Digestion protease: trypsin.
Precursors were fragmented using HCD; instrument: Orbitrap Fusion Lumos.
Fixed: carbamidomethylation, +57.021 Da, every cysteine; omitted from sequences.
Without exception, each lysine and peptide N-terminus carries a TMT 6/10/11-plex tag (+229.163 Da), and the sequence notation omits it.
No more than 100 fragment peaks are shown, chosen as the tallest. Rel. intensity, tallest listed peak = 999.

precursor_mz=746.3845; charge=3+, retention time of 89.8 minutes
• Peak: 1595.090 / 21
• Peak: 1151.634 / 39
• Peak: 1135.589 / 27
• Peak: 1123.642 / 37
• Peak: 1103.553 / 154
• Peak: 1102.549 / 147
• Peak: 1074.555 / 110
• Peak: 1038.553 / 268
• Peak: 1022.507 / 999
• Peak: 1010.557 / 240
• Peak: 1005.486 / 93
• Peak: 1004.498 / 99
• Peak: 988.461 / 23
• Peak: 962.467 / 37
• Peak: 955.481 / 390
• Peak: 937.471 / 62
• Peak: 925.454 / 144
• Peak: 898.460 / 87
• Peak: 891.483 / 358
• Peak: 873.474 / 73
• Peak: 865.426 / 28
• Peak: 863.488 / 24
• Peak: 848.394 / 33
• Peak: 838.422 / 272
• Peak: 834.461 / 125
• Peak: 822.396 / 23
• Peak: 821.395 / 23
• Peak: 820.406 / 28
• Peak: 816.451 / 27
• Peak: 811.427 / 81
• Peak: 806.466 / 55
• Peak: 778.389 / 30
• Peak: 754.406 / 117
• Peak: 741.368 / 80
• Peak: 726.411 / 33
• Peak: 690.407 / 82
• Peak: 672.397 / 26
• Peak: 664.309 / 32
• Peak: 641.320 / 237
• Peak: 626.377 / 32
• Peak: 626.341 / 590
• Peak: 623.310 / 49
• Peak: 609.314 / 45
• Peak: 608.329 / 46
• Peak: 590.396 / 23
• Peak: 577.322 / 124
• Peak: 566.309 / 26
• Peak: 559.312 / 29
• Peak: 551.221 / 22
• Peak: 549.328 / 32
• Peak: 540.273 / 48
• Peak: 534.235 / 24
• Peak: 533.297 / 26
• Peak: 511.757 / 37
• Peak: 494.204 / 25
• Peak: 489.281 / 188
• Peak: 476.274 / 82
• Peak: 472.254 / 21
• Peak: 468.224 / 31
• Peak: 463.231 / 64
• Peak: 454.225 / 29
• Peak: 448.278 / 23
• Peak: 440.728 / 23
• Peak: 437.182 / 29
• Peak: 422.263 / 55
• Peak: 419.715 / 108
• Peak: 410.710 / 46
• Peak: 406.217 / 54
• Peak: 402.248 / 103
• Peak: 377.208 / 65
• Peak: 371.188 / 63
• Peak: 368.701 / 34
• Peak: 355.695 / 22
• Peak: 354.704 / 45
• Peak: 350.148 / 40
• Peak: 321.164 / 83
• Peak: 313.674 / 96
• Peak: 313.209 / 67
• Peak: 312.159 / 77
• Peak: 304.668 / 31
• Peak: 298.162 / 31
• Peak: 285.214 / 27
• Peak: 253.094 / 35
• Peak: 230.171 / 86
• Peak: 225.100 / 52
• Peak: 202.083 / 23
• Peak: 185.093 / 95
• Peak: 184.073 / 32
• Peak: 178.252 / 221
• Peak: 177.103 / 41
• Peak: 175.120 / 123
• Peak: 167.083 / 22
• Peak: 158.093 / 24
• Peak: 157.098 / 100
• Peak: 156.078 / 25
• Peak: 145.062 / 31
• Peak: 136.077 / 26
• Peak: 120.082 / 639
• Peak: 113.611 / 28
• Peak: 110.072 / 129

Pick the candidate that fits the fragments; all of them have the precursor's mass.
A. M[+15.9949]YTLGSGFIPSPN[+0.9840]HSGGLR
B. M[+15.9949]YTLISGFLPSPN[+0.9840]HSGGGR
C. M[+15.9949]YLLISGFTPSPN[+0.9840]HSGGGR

Answer: A
The b and y ions that match come to 22 for A, 5 for B and 3 for C.

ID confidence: 0.99
Peak labels:
110.072	immonium H
120.082	immonium F
136.077	immonium Y
145.062	int GS
157.098	int PS-28
158.093	y1-17
167.083	int PS-18
175.120	y1
184.073	int GSG-18
185.093	int PS
202.083	int GSG
225.100	int HS
230.171	cleaved tag
253.094	int N[+0.9840]H
304.668	y6-18^2
313.674	y6^2
350.148	int PN[+0.9840]H
371.188	y7^2
377.208	b1
402.248	y4
410.710	y8-18^2
419.715	y8^2
437.182	int SPN[+0.9840]H
454.225	y9-18^2
463.231	y9^2
472.254	y5-17
476.274	b2-64
489.281	y5
494.204	int PN[+0.9840]HSG
511.757	y10^2
534.235	int PSPN[+0.9840]H
540.273	b2
551.221	int PN[+0.9840]HSGG
577.322	b3-64
608.329	y6-18
609.314	y6-17
623.310	b3-18
626.341	y6
641.320	b3
690.407	b4-64
726.411	a4
741.368	y7
754.406	b4
811.427	b5
820.406	y8-18
821.395	y8-17
822.396	y8-17 M+1
834.461	b6-64
838.422	y8
891.483	b7-64
898.460	b6
925.454	y9
937.471	b7-18
955.481	b7
1004.498	y10-18
1005.486	y10-17
1022.507	y10
1038.553	b8-64
1074.555	a8
1102.549	b8
1103.553	b8 M+1
1135.589	y11
1151.634	b9-64